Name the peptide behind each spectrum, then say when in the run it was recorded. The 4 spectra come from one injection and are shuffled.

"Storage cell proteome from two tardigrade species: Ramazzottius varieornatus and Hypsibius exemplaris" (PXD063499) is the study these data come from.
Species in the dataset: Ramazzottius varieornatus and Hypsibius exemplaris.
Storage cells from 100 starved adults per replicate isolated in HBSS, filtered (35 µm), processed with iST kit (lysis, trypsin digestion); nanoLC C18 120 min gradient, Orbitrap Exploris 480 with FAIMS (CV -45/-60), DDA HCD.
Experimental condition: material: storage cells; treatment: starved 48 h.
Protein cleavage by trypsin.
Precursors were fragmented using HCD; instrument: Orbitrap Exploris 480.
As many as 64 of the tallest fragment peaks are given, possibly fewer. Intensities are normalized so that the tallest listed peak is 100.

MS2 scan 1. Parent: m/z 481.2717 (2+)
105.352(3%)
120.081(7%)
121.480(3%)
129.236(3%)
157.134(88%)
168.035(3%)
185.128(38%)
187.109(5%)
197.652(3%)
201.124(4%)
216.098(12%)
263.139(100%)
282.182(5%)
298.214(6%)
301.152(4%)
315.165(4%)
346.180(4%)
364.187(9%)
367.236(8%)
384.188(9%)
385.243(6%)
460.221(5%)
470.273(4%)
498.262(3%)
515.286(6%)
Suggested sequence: AILSVNTPF
Chance of being right: 0.99
Peak annotations: 263.139 y2; 157.134 a2; 185.128 b2; 216.098 int(NT); 364.187 y3; 367.236 b4-H2O; 120.081 immonium F; 385.243 b4; 298.214 b3; 187.109 int(SV); 460.221 y4-H2O; 315.165 int(VNT); 201.124 int(LS); 301.152 int(SVN); 346.180 y3-H2O
RT: 105.8 min

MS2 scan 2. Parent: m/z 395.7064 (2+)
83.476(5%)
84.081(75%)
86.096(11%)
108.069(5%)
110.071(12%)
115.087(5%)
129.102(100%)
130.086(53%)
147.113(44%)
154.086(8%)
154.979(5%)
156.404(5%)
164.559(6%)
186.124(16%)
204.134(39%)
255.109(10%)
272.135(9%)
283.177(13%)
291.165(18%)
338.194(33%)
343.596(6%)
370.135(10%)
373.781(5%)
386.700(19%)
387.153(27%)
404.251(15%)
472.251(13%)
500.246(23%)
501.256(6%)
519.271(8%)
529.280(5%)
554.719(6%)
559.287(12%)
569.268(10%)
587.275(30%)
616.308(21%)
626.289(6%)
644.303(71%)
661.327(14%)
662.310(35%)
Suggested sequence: DRDLSGK
Chance of being right: 0.99
Peak annotations: 129.102 y1-H2O; 84.081 immonium K-NH3; 644.303 b6; 130.086 y1-NH3; 147.113 y1; 204.134 y2; 338.194 y6 2+; 587.275 b5; 500.246 b4; 616.308 a6; 386.700 parent-H2O 2+; 291.165 y3; 186.124 y2-H2O; 404.251 y4; 472.251 a4; 559.287 a5; 86.096 immonium L/I; 370.135 b3-NH3; 569.268 b5-H2O; 255.109 b2-NH3; 272.135 b2; 519.271 y5; 626.289 b6-H2O
RT: 16.3 min

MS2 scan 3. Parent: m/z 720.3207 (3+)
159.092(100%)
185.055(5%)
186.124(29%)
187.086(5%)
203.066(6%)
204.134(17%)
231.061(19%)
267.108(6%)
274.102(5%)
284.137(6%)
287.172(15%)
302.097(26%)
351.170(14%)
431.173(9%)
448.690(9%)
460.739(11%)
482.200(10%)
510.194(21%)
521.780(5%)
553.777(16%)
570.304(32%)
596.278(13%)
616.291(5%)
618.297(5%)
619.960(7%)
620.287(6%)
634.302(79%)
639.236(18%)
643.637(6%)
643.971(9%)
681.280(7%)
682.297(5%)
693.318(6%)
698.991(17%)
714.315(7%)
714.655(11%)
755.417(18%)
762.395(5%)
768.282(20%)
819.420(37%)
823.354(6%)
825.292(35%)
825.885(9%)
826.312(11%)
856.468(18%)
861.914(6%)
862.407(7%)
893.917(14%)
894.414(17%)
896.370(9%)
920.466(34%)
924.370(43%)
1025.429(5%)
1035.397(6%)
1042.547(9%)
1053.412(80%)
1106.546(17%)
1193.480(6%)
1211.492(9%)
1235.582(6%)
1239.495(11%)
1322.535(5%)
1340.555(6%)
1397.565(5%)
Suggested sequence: DDAAHEEGVEWTGKPWM(+15.99)GK
Chance of being right: 0.98
Peak annotations: 159.092 immonium W; 1053.412 b10; 634.302 y5; 924.370 b9; 819.420 y7; 825.292 b8; 920.466 y8; 570.304 y5-CH4SO; 186.124 y2-H2O; 302.097 b3; 510.194 b5; 768.282 b7; 231.061 b2; 755.417 y7-CH4SO; 856.468 y8-CH4SO; 639.236 b6; 204.134 y2; 894.414 y15 2+ M+1; 1106.546 y9; 698.991 parent-CH4SO 3+; 553.777 y9 2+; 287.172 y3-CH4SO; 351.170 y3; 893.917 y15 2+; 460.739 y8 2+; 1239.495 b11; 714.655 parent-NH3 3+; 482.200 a5; 431.173 int(PWM(+15.99)); 1042.547 y9-CH4SO; 643.971 y17 3+ M+1; 1211.492 a11; 896.370 a9; 619.960 y16 3+; 714.315 parent-H2O 3+; 284.137 int(PW); 1340.555 b12; 1235.582 y10; 861.914 y15-CH4SO 2+; 203.066 a2; 267.108 int(HE); 643.637 y17 3+; 1035.397 b10-H2O; 1397.565 b13; 1322.535 b12-H2O; 618.297 y10 2+; 274.102 a3; 521.780 y9-CH4SO 2+; 762.395 y6
RT: 58.8 min

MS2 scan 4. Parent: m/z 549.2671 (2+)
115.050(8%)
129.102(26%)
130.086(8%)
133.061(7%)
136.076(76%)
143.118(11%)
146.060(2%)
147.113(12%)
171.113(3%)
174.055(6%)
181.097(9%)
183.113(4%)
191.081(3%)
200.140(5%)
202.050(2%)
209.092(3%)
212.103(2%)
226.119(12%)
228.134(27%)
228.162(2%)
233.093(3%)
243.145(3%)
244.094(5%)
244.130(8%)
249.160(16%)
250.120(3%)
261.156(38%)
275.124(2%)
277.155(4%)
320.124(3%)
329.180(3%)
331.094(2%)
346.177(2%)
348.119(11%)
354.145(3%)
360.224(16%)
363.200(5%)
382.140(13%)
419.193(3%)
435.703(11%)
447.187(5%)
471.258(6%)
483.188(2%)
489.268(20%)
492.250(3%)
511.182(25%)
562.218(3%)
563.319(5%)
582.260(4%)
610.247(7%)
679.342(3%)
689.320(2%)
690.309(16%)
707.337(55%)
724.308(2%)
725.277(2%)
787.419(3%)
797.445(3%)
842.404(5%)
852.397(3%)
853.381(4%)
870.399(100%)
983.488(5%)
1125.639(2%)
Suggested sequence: GGLYW(+31.99)EVNK
Chance of being right: 0.90
Peak annotations: 870.399 y6; 136.076 immonium Y; 707.337 y5; 261.156 y2; 228.134 b3; 129.102 y1-H2O; 511.182 int(YW(+31.99)E); 489.268 y4; 690.309 y5-NH3; 249.160 int(LY-CO); 360.224 y3; 382.140 int(YW(+31.99)); 147.113 y1; 435.703 y6 2+; 348.119 int(W(+31.99)E); 143.118 int(GL-CO); 244.130 y2-NH3; 130.086 y1-NH3; 115.050 b2; 610.247 int(YW(+31.99)EV); 471.258 y4-H2O; 983.488 y7; 447.187 int(W(+31.99)EV); 200.140 a3; 853.381 y6-NH3; 277.155 int(LY); 243.145 y2-H2O; 852.397 y6-H2O; 354.145 int(YW(+31.99)-CO); 492.250 y7 2+; 171.113 int(GL); 320.124 int(W(+31.99)E-CO); 689.320 y5-H2O
RT: 63.1 min